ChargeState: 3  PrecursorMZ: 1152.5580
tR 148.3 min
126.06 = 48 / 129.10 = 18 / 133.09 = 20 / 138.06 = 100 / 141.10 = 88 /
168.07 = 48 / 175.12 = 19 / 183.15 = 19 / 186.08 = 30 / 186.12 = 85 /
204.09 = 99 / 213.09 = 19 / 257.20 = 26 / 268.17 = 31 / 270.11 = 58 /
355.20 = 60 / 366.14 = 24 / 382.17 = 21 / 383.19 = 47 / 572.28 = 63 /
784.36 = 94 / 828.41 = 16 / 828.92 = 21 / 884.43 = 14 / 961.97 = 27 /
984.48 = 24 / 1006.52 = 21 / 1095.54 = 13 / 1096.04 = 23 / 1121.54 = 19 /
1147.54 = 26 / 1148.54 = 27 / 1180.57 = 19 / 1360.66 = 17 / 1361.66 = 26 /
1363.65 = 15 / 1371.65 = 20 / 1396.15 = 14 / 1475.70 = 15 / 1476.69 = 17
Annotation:
175.12 → y1 +R
572.28 → y4 +SYF
784.36 → y6 +PD
984.48 → y8 +TV
1147.54 → y9 +Y
1360.66 → y11 +NV
186.12 → b1 +(+57.02)-K
268.17 → b2-NH3
257.20 → a2
270.11 → int PDG
355.20 → int GLPS
383.19 → int PDGL
1148.54 → y9 isotope
1361.66 → y11 isotope
Likeliest peptide: (+57.02)-KVPDGLPSALEQLYM(+15.99)EHNNVYTVPDSYFR
Confidence: 0.25
Not ruled out: none found
Observed mass: 3454.652 Da

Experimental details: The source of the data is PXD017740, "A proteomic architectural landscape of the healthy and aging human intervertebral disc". The specimen is from Homo sapiens. Digestion of the proteins employed trypsin. Setup: Orbitrap Fusion Lumos, HCD.